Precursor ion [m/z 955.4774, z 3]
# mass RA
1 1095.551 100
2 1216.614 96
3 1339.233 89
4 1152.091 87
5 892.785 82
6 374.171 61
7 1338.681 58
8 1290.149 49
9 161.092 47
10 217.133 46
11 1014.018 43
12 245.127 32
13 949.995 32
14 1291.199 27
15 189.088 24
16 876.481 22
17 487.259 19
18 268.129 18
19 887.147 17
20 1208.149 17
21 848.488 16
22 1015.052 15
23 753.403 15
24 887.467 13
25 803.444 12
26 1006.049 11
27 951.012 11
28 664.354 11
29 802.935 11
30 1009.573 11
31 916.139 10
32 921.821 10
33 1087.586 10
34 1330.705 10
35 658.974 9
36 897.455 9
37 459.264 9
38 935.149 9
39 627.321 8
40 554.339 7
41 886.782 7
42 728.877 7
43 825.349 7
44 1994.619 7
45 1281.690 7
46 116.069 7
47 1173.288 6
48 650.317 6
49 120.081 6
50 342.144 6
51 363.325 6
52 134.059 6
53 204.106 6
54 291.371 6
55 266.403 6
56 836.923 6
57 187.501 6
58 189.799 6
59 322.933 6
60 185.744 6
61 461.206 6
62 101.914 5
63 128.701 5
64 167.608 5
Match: TSPFELYQFFVRQPDDSVERYLK
How sure: 90%
Other contenders: -
Modifications: none
Elemental formula: C133H194N32O39
Calculated mass: 2863.4181 Da
Matched intensity: 64%
Protein match: Tyrosine--tRNA ligase, mitochondrial (YARS2, Q9Y2Z4)
Protein's organism: Homo sapiens
Order not shown by the fragments: T1-S2, V11-K23
Fragment annotation: imm F 120.081, a2 161.092, b2 189.088, PF-28 internal 217.133, PF internal 245.127, b3-18 268.129, PFE internal 374.171, SPFE internal 461.206, PFEL internal 487.259, PFELY internal 650.317, y13^2 802.935, y7-18 876.481, y21^3 892.785, y15^2 949.995, y16^2 1014.018, y17^2 1095.551, y18^2 1152.091, y19^2 1216.614, y20^2 1290.149, y21^2 1338.681

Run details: Source species: Homo sapiens. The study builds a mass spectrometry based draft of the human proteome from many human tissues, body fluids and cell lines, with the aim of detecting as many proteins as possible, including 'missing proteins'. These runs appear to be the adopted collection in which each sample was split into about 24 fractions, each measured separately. The digestion used trypsin. Precursors were fragmented using HCD.